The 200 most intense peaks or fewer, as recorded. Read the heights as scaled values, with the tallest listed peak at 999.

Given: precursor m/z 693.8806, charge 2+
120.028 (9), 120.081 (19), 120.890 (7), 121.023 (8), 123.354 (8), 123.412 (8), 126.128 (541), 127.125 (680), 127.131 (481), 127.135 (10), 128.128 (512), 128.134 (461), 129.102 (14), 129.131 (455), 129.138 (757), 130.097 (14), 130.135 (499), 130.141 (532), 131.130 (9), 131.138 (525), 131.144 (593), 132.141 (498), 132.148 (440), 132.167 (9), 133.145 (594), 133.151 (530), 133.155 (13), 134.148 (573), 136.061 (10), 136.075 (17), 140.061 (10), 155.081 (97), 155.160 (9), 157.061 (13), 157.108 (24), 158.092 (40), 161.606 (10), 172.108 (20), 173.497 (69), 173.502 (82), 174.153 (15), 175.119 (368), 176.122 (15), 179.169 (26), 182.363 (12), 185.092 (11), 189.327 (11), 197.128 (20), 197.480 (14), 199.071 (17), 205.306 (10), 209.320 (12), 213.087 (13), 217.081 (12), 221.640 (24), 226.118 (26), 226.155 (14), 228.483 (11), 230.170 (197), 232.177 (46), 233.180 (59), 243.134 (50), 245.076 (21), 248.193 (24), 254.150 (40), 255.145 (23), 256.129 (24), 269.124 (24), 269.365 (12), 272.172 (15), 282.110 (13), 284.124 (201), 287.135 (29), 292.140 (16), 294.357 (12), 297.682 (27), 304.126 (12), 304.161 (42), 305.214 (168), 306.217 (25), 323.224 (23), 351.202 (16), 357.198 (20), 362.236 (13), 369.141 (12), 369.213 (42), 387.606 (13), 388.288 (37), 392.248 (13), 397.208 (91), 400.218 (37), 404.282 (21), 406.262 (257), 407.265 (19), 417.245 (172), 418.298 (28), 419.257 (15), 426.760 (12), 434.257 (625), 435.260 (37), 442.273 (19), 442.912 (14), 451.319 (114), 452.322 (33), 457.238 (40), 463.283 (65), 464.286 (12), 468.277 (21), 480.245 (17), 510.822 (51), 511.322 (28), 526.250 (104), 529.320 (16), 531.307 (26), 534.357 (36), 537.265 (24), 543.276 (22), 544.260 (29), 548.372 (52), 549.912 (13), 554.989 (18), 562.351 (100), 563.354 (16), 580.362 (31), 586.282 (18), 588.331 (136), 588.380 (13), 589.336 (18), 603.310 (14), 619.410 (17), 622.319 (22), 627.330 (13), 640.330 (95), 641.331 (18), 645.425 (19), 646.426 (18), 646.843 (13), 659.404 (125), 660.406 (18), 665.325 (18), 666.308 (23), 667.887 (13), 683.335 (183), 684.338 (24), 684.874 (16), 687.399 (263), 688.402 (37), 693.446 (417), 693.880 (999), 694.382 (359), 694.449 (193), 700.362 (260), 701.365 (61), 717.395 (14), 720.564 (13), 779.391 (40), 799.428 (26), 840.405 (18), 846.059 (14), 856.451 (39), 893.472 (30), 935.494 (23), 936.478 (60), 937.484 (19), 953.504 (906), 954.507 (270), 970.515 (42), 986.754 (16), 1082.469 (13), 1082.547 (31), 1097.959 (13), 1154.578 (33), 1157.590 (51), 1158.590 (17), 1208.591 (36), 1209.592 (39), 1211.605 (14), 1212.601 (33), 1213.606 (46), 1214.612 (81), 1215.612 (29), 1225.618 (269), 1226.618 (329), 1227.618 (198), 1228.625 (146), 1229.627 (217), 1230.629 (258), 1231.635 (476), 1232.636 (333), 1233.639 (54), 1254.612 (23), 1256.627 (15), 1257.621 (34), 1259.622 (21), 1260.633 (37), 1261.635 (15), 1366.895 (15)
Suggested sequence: (tmtpro)-EPGVPGELER
Estimated confidence: 99%
Elemental formula: C54[13C]7H100N14[15N]2O20
Bonds covered: 8 of 9
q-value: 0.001
Protein: Putative myosin IIC (Q9EPH3)
Order taken from the database: G6-E7
Peak identities: [(693.880, "precursor++"), (953.504, "y9+"), (129.138, "reporter ion"), (127.125, "reporter ion"), (434.257, "b1+"), (133.145, "reporter ion"), (131.144, "reporter ion"), (134.148, "reporter ion"), (126.128, "reporter ion"), (130.141, "reporter ion"), (133.151, "reporter ion"), (131.138, "reporter ion"), (128.128, "reporter ion"), (130.135, "reporter ion"), (132.141, "reporter ion"), (127.131, "reporter ion"), (128.134, "reporter ion"), (129.131, "reporter ion"), (132.148, "reporter ion"), (175.119, "y1+"), (694.382, "precursor++ 13C"), (954.507, "y9+ 13C"), (687.399, "b4+"), (700.362, "y6+"), (406.262, "a1+"), (284.124, "internal PGE"), (683.335, "y6-NH3+"), (417.245, "y3+"), (305.214, "tag ion"), (588.331, "b3+"), (659.404, "a4+"), (526.250, "internal PGELE"), (155.081, "internal PG"), (397.208, "internal PGEL"), (701.365, "y6+ 13C"), (936.478, "y9-NH3+"), (243.134, "internal EL"), (970.515, "b7+"), (304.161, "y2+"), (254.150, "internal PGV"), (158.092, "y1-NH3+"), (856.451, "y8+"), (688.402, "b4+ 13C"), (435.260, "b1+ 13C"), (400.218, "y7++"), (287.135, "y2-NH3+"), (531.307, "b2+"), (799.428, "y7+"), (306.217, "tag ion 13C"), (157.108, "y1-H2O+"), (537.265, "internal PGVPGE"), (684.338, "y6-NH3+ 13C"), (935.494, "y9-H2O+"), (197.128, "internal VP"), (407.265, "a1+ 13C"), (937.484, "y9-NH3+ 13C"), (586.282, "y5-NH3+"), (589.336, "b3+ 13C"), (660.406, "a4+ 13C"), (684.874, "precursor-H2O++"), (351.202, "internal PGVP"), (176.122, "y1+ 13C"), (603.310, "y5+"), (133.155, "reporter ion"), (127.135, "reporter ion"), (131.130, "reporter ion")]

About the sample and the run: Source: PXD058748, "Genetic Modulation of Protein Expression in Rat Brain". Sample: Rattus norvegicus. The sample: material: whole brain. Digestion of the proteins employed trypsin. MS2 spectra: HCD, acquired on Orbitrap Fusion.